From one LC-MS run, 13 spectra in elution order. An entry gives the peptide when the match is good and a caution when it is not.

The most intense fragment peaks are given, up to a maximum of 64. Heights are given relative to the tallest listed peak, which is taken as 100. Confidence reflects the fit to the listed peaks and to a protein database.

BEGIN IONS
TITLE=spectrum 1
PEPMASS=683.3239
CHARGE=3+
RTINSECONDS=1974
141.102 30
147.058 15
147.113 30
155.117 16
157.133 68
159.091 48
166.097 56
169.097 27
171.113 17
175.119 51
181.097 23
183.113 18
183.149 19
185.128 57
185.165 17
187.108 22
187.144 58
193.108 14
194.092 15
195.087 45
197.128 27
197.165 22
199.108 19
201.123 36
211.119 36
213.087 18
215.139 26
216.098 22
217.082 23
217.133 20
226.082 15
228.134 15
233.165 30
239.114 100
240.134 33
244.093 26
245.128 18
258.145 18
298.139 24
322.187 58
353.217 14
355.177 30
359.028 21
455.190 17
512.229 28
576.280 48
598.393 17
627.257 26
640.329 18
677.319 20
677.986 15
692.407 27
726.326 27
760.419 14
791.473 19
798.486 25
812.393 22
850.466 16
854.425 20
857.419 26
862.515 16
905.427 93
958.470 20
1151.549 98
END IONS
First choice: no peptide assigned

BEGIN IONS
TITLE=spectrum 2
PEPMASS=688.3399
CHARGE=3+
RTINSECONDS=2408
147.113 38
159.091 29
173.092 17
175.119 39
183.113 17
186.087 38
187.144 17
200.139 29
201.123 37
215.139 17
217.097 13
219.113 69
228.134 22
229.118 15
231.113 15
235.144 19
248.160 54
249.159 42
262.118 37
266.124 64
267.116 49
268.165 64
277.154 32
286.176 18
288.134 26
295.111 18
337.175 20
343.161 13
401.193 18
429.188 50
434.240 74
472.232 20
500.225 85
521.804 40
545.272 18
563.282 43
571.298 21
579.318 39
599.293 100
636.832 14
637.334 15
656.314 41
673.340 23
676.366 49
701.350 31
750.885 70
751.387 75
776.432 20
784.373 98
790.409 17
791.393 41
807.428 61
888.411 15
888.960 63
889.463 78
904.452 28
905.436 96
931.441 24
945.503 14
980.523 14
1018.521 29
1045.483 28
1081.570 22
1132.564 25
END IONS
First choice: AGHYAVGQFNINN(deam)LEWTK
Conf.: 70%
Close rivals: AGHYAVGQFNIN(deam)NLEWTK (confidence 30%)
Positional isomers that this scan does not fully resolve.
Assignments (best match): {"y1+": 147.11, "Imm-W": 159.09, "internal GQ": 186.09, "internal NI-CO": 200.14, "internal N(deam)L-CO": 201.12, "internal NI": 228.13, "internal N(deam)L": 229.12, "y2+": 248.16, "internal FN": 262.12, "b3+": 266.12, "internal WT": 288.13, "internal INN(deam)": 343.16, "a4+": 401.19, "b4+": 429.19, "y3+": 434.24, "a5+": 472.23, "b5+": 500.23, "y4-H2O+": 545.27, "y4+": 563.28, "a6+": 571.30, "b6+": 599.29, "b7+": 656.31, "y5+": 676.37, "b8+": 784.37, "y6+": 791.39, "y7-NH3+": 888.41, "y7+": 905.44, "b9+": 931.44, "y8+": 1018.52, "b10+": 1045.48, "y9+": 1132.56}

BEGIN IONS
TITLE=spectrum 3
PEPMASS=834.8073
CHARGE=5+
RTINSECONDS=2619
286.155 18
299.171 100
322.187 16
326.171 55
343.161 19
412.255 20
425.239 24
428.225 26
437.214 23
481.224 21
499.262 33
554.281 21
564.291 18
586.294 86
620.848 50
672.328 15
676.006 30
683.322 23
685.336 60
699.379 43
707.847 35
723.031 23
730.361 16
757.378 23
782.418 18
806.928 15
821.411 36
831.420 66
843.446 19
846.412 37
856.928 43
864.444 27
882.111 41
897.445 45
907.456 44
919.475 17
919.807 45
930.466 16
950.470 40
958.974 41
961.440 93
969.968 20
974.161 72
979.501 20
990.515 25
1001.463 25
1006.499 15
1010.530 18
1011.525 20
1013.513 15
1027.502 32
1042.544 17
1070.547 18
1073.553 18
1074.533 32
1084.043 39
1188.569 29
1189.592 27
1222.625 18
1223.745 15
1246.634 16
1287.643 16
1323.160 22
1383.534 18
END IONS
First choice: IAHDHGVLFHTDAVQAFGHIPIDVEEMNIDM(ox)LSASGHK picked at isotope +2
Conf.: 98%
Assignments: {"internal AVQ": 299.17, "b3+": 322.19, "internal PID": 326.17, "internal NID": 343.16, "internal PIDV": 425.24, "y4+": 428.23, "b4+": 437.21, "y9++": 481.22, "y5+": 499.26, "internal PIDVE": 554.28, "b10++": 564.29, "y6+": 586.29, "b12++": 672.33, "internal PIDVEE": 683.32, "b19+++": 685.34, "y7+": 699.38, "b13++": 707.85, "b20+++": 723.03, "b7+": 730.36, "b14++": 757.38, "y8-CH4SO+": 782.42, "b15++": 821.41, "b23+++": 831.42, "b8+": 843.45, "y8+": 846.41, "b16++": 856.93, "b24+++": 864.44, "y9-CH4SO+": 897.45, "b25+++": 907.46, "b17++": 930.47, "b26+++": 950.47, "b18++": 958.97, "y9+": 961.44, "b9+": 990.52, "y18++": 1001.46, "y10-CH4SO+": 1010.53, "y10-CH4SO+ 13C": 1011.53, "b19++": 1027.50, "y10+": 1074.53, "b20++": 1084.04, "y11+": 1188.57, "b23++": 1246.63, "b24-NH3++": 1287.64}

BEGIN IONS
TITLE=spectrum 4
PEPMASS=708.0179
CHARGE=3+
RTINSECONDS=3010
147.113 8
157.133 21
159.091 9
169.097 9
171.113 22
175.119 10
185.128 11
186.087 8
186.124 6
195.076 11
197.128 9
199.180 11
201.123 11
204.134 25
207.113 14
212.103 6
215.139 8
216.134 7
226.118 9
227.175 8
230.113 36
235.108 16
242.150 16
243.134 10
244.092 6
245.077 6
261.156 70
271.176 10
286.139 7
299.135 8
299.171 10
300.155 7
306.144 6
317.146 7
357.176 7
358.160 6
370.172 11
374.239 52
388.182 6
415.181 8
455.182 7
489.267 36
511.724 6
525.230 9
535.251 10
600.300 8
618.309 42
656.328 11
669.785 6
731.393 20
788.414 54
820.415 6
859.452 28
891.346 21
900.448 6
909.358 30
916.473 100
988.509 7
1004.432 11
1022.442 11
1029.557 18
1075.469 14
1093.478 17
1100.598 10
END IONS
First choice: TQSAFSDDGLAIGAGLEDLGK(cam)
Conf.: 75%
Assignments: {"internal LA-CO": 157.13, "internal GL": 171.11, "internal LA": 185.13, "internal GAG": 186.09, "y1-H2O+": 186.12, "y1+": 204.13, "internal FS-CO": 207.11, "b2-H2O+": 212.10, "internal LE-CO": 215.14, "b2+": 230.11, "internal FS": 235.11, "internal GLA": 242.15, "internal LE": 243.13, "internal ED": 245.08, "y2+": 261.16, "internal DGL": 286.14, "b3-H2O+": 299.14, "internal IGAG": 299.17, "internal GLE": 300.16, "internal SAF": 306.14, "b3+": 317.15, "internal DGLA": 357.18, "internal LED": 358.16, "b4-H2O+": 370.17, "y3+": 374.24, "b4+": 388.18, "internal GLED": 415.18, "y4+": 489.27, "b5+": 535.25, "y5-H2O+": 600.30, "y5+": 618.31, "y6+": 731.39, "y7+": 788.41, "y8+": 859.45, "b9-H2O+": 891.35, "b9+": 909.36, "y9+": 916.47, "b10-H2O+": 1004.43, "b10+": 1022.44, "y10+": 1029.56, "b11-H2O+": 1075.47, "b11+": 1093.48, "y11+": 1100.60}

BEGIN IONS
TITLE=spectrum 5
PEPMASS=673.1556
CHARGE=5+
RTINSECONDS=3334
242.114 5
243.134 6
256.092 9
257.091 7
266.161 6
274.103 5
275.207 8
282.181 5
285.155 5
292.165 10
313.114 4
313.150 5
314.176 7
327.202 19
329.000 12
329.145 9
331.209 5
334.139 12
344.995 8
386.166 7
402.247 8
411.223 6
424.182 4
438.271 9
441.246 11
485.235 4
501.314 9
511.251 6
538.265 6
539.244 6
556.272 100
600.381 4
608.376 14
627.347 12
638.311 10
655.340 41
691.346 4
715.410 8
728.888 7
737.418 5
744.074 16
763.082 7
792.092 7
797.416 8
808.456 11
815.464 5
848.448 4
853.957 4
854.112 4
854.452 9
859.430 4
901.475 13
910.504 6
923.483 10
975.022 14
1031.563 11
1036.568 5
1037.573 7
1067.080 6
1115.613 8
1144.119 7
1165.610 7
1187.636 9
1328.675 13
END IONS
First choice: (cam)-IGVNDVFGESGPALELLHKYELDAEGIYKK
Conf.: 75%
Assignments: {"internal SGP": 242.11, "internal LE": 243.13, "internal GES-H2O": 256.09, "internal HK": 266.16, "internal GES": 274.10, "y2+": 275.21, "internal PAL": 282.18, "internal KY": 292.17, "internal SGPA": 313.15, "b3+": 327.20, "internal VND": 329.15, "internal FGE": 334.14, "internal GVND": 386.17, "internal PALE": 411.22, "y3+": 438.27, "b4+": 441.25, "b5-H2O+": 538.27, "b5-NH3+": 539.24, "b5+": 556.27, "y5+": 608.38, "a6+": 627.35, "b6-NH3+": 638.31, "b6+": 655.34, "y12++": 728.89, "y6+": 737.42, "y19+++": 744.07, "y20+++": 763.08, "y21+++": 792.09, "y13++": 797.42, "y7+": 808.46, "y14++": 853.96, "y23+++": 854.11, "y23+++ 13C": 854.45, "b8+": 859.43, "y15++": 910.50, "y8+": 923.48, "y16++": 975.02, "y17++": 1031.56, "y9+": 1036.57, "y9+ 13C": 1037.57, "y18++": 1067.08, "y19++": 1115.61, "y20++": 1144.12, "y10+": 1165.61, "y21++": 1187.64, "y11+": 1328.68}

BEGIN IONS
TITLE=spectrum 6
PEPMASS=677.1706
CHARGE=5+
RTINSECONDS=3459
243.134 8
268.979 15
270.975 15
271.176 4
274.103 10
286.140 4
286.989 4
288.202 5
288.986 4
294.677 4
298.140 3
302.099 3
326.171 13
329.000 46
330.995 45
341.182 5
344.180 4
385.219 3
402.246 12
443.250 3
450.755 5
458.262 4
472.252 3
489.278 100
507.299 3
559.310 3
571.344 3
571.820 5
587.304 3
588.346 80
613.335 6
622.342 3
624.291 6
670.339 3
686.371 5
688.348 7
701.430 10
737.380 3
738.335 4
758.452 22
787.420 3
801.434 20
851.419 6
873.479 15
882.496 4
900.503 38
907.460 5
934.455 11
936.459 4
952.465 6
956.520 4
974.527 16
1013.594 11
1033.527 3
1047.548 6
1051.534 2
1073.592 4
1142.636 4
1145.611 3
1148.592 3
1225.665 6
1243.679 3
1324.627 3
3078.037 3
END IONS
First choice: LTDKTELVIETLGGMQHLNLTVTDGLVSNIR picked at isotope +1
Conf.: 98%
Assignments: {"internal EL": 243.13, "y2-NH3+": 271.18, "internal TDG": 274.10, "internal DGL": 286.14, "y2+": 288.20, "y5++": 294.68, "internal TEL-H2O": 326.17, "internal TEL": 344.18, "y3-NH3+": 385.22, "y3+": 402.25, "internal TELV": 443.25, "b8++": 450.76, "b4+": 458.26, "y4-NH3+": 472.25, "y4+": 489.28, "b9++": 507.30, "b5+": 559.31, "b10++": 571.82, "y5+": 588.35, "b11-H2O++": 613.34, "b11++": 622.34, "b6-H2O+": 670.34, "b6+": 688.35, "y6+": 701.43, "y7+": 758.45, "b7+": 801.43, "y8+": 873.48, "b8-H2O+": 882.50, "b8+": 900.50, "y9-H2O+": 956.52, "y9+": 974.53, "b9+": 1013.59, "b19++": 1047.55, "y10+": 1073.59, "b10+": 1142.64, "b21-H2O++": 1145.61, "b11-H2O+": 1225.67, "b11+": 1243.68}

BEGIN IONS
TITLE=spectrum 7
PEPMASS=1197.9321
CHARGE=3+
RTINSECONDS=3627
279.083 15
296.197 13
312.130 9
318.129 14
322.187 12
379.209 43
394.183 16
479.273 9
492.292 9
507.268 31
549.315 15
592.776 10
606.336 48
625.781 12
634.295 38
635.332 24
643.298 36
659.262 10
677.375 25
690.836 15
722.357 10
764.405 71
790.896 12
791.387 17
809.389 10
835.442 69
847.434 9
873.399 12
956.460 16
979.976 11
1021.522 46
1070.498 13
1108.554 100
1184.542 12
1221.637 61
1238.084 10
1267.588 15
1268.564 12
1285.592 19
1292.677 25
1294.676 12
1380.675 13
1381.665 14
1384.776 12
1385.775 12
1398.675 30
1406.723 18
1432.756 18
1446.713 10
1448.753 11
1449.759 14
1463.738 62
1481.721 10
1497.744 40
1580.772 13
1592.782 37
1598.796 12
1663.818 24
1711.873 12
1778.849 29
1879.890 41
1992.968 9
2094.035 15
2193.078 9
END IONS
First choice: GQAHIQSSFNNTIVTITDAEGNALSWASAGGLGFR picked at isotope +1
Conf.: 99%
Assignments: {"y2+": 322.19, "y3+": 379.21, "b4+": 394.18, "a5+": 479.27, "y4+": 492.29, "b5+": 507.27, "y5+": 549.32, "b11++": 592.78, "y6+": 606.34, "b12-H2O++": 634.30, "b6+": 635.33, "b12++": 643.30, "y7+": 677.38, "b13-H2O++": 690.84, "b7+": 722.36, "y8+": 764.41, "b15-H2O++": 790.90, "b8-H2O+": 791.39, "b8+": 809.39, "y9+": 835.44, "b16-H2O++": 847.43, "b9+": 956.46, "y10+": 1021.52, "b10+": 1070.50, "y11+": 1108.55, "b11+": 1184.54, "y12+": 1221.64, "b12-H2O+": 1267.59, "b12-NH3+": 1268.56, "b12+": 1285.59, "y13+": 1292.68, "b13-H2O+": 1380.68, "b13+": 1398.68, "y14+": 1406.72, "y15-NH3+": 1446.71, "y15+": 1463.74, "b14+": 1497.74, "b15-H2O+": 1580.77, "y16+": 1592.78, "b15+": 1598.80, "y17+": 1663.82, "b16+": 1711.87, "y18+": 1778.85, "y19+": 1879.89, "y20+": 1992.97, "y21+": 2094.04, "y22+": 2193.08}

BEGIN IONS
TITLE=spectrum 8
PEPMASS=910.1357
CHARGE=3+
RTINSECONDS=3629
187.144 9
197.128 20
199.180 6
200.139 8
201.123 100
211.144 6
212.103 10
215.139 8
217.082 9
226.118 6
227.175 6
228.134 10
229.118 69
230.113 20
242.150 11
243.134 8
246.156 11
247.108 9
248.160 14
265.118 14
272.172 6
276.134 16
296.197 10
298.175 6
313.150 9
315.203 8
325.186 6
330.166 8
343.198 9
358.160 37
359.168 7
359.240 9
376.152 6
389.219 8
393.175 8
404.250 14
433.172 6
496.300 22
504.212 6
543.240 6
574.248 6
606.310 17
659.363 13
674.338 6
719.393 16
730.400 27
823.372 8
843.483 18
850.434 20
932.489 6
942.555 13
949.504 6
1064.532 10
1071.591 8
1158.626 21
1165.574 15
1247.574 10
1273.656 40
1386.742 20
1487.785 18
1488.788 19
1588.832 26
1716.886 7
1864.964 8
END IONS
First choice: DLEYTGAIFQTTIDSEVIAYHIAR picked at isotope +2
Conf.: 99%
Assignments: {"internal TI-CO": 187.14, "internal TI-H2O": 197.13, "a2+": 201.12, "internal QT-H2O": 212.10, "internal TI": 215.14, "internal SE": 217.08, "b2+": 229.12, "internal QT": 230.11, "internal GAI": 242.15, "internal LE": 243.13, "y2+": 246.16, "internal YT-H2O": 247.11, "internal YT": 265.12, "internal FQ": 276.13, "a3+": 330.17, "internal TGAI": 343.20, "b3+": 358.16, "y3+": 359.24, "internal IFQ": 389.22, "internal YTGA": 393.18, "y4+": 496.30, "y5+": 659.36, "y6+": 730.40, "y7+": 843.48, "y15-NH3++": 850.43, "y16++": 932.49, "y8+": 942.56, "y9+": 1071.59, "y10+": 1158.63, "y11+": 1273.66, "y12+": 1386.74, "y13+": 1487.79, "y13+ 13C": 1488.79, "y14+": 1588.83, "y15+": 1716.89}

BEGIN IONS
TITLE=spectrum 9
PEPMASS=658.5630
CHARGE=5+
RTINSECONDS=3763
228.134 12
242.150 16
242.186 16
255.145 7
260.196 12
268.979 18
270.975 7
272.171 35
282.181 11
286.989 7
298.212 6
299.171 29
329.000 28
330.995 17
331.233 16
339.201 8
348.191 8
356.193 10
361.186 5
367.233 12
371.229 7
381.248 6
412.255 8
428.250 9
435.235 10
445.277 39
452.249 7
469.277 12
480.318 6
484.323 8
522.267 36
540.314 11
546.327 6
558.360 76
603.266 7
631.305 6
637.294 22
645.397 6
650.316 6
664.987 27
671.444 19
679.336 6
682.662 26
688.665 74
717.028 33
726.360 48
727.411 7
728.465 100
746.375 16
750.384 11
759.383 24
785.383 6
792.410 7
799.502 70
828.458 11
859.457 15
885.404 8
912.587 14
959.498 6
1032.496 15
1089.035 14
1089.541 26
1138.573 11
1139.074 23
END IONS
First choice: LKEM(ox)LDIPVFHDDQHGTAIVVLAGIINALK picked at isotope +2
Conf.: 98%
Assignments: {"internal IN": 228.13, "internal LAG": 242.15, "b2+": 242.19, "y2+": 260.20, "internal INA": 299.17, "y3+": 331.23, "b3+": 371.23, "internal IINA": 412.26, "y4-NH3+": 428.25, "y4+": 445.28, "y5+": 558.36, "b16+++": 631.31, "b17+++": 664.99, "y6+": 671.44, "b18+++": 688.67, "b19+++": 726.36, "y7+": 728.47, "b6+": 746.38, "b20+++": 759.38, "b13++": 785.38, "b21+++": 792.41, "y8+": 799.50, "b7+": 859.46, "y9+": 912.59, "b18++": 1032.50, "b19++": 1089.04, "b19++ 13C": 1089.54, "b20++": 1138.57, "b20++ 13C": 1139.07}

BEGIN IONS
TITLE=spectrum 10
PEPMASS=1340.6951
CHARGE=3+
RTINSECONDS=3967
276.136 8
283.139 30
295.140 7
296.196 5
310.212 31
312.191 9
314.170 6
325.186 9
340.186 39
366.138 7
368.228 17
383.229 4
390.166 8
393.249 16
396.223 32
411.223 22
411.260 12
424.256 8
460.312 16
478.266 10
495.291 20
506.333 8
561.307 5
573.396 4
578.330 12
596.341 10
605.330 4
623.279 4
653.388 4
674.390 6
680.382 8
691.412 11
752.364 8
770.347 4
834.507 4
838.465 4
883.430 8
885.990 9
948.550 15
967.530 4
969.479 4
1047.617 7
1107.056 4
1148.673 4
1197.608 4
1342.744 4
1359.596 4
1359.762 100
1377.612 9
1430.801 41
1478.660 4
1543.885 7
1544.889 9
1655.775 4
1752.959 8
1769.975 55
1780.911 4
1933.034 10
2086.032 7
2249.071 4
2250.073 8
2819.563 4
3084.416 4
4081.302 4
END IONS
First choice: ANPIVTIEMENGDIM(ox)KAELYPEIAPNTVNNFISLIK picked at isotope +2
Conf.: 45%
Close rivals: ANPIVTIEM(ox)ENGDIMKAELYPEIAPNTVNNFISLIK picked at isotope +2 (confidence 40%)
Positional isomers that this scan does not fully resolve.
Assignments (best match): {"internal M(ox)K": 276.14, "b3+": 283.14, "internal PIV": 310.21, "internal AEL": 314.17, "internal NPI": 325.19, "internal PEI": 340.19, "a4+": 368.23, "internal YPE": 390.17, "b4+": 396.22, "internal PEIA": 411.22, "internal PIVT": 411.26, "internal NPIV": 424.26, "y4+": 460.31, "b5-NH3+": 478.27, "b5+": 495.29, "y5+": 573.40, "b6-H2O+": 578.33, "b6+": 596.34, "internal PIVTIE": 653.39, "y12++": 680.38, "b7-H2O+": 691.41, "y7+": 834.51, "b8+": 838.47, "y8+": 948.55, "y9+": 1047.62, "y10+": 1148.67, "y12-NH3+": 1342.74, "y12+": 1359.76, "y13+": 1430.80, "y14+": 1543.89, "y14+ 13C": 1544.89, "y16-NH3+": 1752.96, "y16+": 1769.98, "y17+": 1933.03, "b19+": 2086.03, "b20+": 2249.07, "b20+ 13C": 2250.07}

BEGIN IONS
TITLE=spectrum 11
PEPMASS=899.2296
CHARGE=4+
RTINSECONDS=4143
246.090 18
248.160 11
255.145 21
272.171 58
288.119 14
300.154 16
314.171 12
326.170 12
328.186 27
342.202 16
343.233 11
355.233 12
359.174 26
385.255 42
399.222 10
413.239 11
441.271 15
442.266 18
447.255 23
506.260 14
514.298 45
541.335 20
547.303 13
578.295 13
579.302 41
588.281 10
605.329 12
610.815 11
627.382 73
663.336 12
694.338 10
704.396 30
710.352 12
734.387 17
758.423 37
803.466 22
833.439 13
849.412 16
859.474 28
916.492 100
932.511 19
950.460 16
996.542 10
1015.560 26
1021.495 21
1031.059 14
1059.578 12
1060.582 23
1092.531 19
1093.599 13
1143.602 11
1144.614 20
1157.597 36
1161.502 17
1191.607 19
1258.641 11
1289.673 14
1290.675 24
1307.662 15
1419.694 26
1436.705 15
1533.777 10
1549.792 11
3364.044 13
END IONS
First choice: YVKDVVVETADAEIAAAGIKLEYEVGTMIEIPR picked at isotope +1
Conf.: 99%
Assignments: {"y2-NH3+": 255.15, "y2+": 272.17, "internal TAD": 288.12, "internal DVV": 314.17, "internal VVE": 328.19, "y3+": 385.26, "internal DVVV": 413.24, "internal VKDV": 442.27, "b4+": 506.26, "y4+": 514.30, "b5+": 605.33, "y5+": 627.38, "b6+": 704.40, "b13++": 710.35, "y6+": 758.42, "b7+": 803.47, "y31++++": 833.44, "y7+": 859.47, "y8+": 916.49, "b8+": 932.51, "y9+": 1015.56, "y19++": 1031.06, "b22++": 1143.60, "y10+": 1144.61, "b24++": 1289.67, "y11+": 1307.66, "b13+": 1419.69, "y12+": 1436.71, "y13+": 1549.79}

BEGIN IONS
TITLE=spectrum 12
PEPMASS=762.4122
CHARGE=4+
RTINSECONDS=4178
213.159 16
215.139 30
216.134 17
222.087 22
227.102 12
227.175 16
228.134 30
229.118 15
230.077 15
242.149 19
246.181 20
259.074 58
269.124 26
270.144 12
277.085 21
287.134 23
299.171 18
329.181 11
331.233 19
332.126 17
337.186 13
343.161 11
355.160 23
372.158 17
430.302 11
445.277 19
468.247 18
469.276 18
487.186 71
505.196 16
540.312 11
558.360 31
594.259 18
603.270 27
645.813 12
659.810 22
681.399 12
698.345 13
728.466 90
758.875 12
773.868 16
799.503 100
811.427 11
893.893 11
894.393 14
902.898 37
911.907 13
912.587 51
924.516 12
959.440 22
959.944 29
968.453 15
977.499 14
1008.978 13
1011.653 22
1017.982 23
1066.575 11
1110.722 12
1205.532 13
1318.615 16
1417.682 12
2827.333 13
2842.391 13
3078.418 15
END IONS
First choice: EM(ox)LDIPVFHDDQHGTAIVVLAGIINALK picked at isotope +1
Conf.: 90%
Assignments: {"internal IV": 213.16, "internal II": 227.18, "internal IN": 228.13, "internal LD": 229.12, "internal LAG": 242.15, "b2-H2O+": 259.07, "b2+": 277.09, "internal INA": 299.17, "y3+": 331.23, "b3-H2O+": 372.16, "y4+": 445.28, "b4-H2O+": 487.19, "b4+": 505.20, "y5+": 558.36, "y7+": 728.47, "y8+": 799.50, "b16-H2O++": 902.90, "b16++": 911.91, "y9+": 912.59, "b17-H2O++": 959.44, "b17-NH3++": 959.94, "b17++": 968.45, "b18-H2O++": 1008.98, "y10+": 1011.65, "b18++": 1017.98, "y11+": 1110.72}

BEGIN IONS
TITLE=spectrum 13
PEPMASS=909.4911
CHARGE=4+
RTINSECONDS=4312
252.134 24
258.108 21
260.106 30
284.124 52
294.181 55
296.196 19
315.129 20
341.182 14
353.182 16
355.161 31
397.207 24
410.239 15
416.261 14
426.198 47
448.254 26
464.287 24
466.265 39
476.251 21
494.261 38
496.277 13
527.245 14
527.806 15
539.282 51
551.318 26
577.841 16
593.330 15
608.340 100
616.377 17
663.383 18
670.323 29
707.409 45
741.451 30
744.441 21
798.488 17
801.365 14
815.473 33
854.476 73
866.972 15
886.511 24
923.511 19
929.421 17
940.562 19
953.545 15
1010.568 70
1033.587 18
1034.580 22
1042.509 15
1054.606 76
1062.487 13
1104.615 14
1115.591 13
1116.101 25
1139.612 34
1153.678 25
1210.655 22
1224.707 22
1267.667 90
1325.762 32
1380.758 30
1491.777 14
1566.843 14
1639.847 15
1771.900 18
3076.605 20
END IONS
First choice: KLPVVNFAAGGVATPADAALMMQLGAEGVFVGSGIFK picked at isotope +1
Conf.: 99%
Assignments: {"internal ADA": 258.11, "internal MQ": 260.11, "internal PAD": 284.12, "y2+": 294.18, "internal PVV": 296.20, "internal GAEG": 315.13, "internal ATPA": 341.18, "internal PADA": 355.16, "internal PVVN": 410.24, "internal PADAA": 426.20, "y4+": 464.29, "b11++": 527.81, "internal PADAAL": 539.28, "y5+": 551.32, "y6+": 608.34, "b14++": 663.38, "y7+": 707.41, "b7+": 798.49, "y8+": 854.48, "b19-H2O++": 866.97, "b20-H2O++": 923.51, "b9+": 940.56, "y9+": 953.55, "y10+": 1010.57, "b11+": 1054.61, "y11+": 1139.61, "b12+": 1153.68, "y12+": 1210.66, "b13+": 1224.71, "y13+": 1267.67, "b14+": 1325.76, "y14+": 1380.76, "y15-NH3+": 1491.78, "y16+": 1639.85}

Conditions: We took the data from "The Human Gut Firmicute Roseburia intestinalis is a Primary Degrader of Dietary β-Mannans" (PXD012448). The sample derives from Roseburia intestinalis L1-82. The study asks how the gut Firmicute Roseburia intestinalis degrades dietary β-mannans. Cultures grown on YCFA with glucose or acetylated galactoglucomannan (AcGGM) as sole carbon source were compared by label-free proteomics of gel-fractionated proteins. The sample: strain: L1-82; genome: PRJNA30005; medium: YCFA with 0.5% glucose; time: mid-exponential phase. The digestion used trypsin. Acquisition details: instrument Q Exactive, fragmentation HCD.